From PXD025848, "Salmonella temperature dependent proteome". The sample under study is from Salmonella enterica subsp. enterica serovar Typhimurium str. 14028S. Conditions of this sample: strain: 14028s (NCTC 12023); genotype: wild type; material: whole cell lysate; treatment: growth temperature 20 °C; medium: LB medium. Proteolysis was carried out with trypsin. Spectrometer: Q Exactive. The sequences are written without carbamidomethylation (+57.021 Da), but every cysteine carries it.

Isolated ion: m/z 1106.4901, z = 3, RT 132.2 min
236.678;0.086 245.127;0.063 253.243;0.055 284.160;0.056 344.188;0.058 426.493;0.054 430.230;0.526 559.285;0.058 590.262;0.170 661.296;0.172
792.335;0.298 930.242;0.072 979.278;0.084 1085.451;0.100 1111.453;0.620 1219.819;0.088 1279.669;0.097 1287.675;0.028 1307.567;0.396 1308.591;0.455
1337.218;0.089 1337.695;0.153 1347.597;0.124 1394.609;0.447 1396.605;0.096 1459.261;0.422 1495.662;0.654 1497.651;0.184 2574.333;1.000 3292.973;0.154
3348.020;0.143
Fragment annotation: 284.160 [int. SPV], 344.188 [b3], 430.230 [y4], 590.262 [y5], 661.296 [y6], 792.335 [y7], 1085.451 [b9], 1111.453 [y10], 1307.567 [y12], 1347.597 [b11], 1394.609 [y13], 1495.662 [y14]
Top candidate: TLEGWGYDYYVFDNVTSPVSTMMACPEGK - fairly confident, 90%
Elemental formula: C148H213N33O48S3
Theoretical neutral mass: 3316.4403 Da
Share of listed intensity explained: 52%
Bond coverage: 11 of 28
Neutral mass: 3316.448 Da